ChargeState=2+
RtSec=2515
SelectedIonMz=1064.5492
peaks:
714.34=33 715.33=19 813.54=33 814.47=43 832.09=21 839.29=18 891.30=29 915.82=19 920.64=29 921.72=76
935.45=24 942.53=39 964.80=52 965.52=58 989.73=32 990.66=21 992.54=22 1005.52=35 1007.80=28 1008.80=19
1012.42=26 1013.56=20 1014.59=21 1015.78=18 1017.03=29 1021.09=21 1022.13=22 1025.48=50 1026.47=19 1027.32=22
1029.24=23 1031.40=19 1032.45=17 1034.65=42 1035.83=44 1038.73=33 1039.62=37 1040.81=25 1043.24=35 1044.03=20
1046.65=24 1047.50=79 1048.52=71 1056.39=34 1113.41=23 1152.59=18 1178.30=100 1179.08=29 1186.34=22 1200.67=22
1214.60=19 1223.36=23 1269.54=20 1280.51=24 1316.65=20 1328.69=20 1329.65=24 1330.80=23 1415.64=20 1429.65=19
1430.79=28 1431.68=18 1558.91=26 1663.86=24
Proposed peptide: AESPSVQTEEKEVGLLQQR
Match probability: 90%
Alternative assignments: none
Formula: C89H150N26O34
Calculated monoisotopic mass: 2127.0808 Da
Error: +1.4 ppm
Share of listed intensity explained: 14%
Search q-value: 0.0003
From protein: Cell cycle progression protein 1 (Ccpg1, Q640L3)
Organism: Mus musculus
Order not shown by the fragments: S3-Q7, E9-K11, G14-R19
Assigned peaks: y(6) (714.34), y(6) 13C (715.33), y(7) (813.54), y(8) (942.53), y(17)^2 (964.80), y(18)^2 (1029.24), p-NH3^2 (1056.39), y(11) (1328.69), y(12) (1429.65)

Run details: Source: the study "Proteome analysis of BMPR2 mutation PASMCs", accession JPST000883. Sampled organism(s): Mus musculus. Sample conditions: material: pulmonary artery smooth muscle cells; treatment: hypoxia. Enzyme: trypsin. Instrument of acquisition: Orbitrap Fusion ETD. Fragment m/z values are accurate only to about 0.5.